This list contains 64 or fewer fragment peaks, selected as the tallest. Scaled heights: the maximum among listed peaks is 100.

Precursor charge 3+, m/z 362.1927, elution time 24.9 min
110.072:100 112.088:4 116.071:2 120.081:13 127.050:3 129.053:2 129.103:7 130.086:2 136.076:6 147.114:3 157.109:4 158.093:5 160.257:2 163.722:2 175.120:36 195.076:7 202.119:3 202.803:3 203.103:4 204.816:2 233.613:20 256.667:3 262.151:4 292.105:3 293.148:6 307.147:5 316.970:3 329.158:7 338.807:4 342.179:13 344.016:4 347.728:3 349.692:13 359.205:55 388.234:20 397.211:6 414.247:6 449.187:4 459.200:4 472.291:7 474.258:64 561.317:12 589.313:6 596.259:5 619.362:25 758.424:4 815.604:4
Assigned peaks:
  175.120 y1
  262.151 y2
  359.205 y3
  472.291 y4
  619.362 y5
  388.234 y6 2+
  474.258 y8 2+
  233.613 b4 2+
  307.147 b5 2+
  157.109 y1-H2O
  158.093 y1-NH3
  342.179 y3-NH3
  292.105 b3-H2O
  449.187 b4-NH3
  596.259 b5-NH3
  329.158 internal-GDR
  110.072 imm. H
  112.088 imm. R-NH3
  120.081 imm. F
Match: HGDRFIPSR
How sure: confident
PTMs: none | Elemental formula: C47H73N17O13 | Calculated mass: 1083.5574 Da | Bonds covered: 7 of 8 | From protein: Fizzy-related protein homolog (FZR1, Q9UM11) | Position in protein: 44-52 | Organism: Homo sapiens | Stretches of unproven order: G2-D3

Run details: Sample source (organism): Homo sapiens. Protease for the digest: trypsin. Dissociation method: HCD.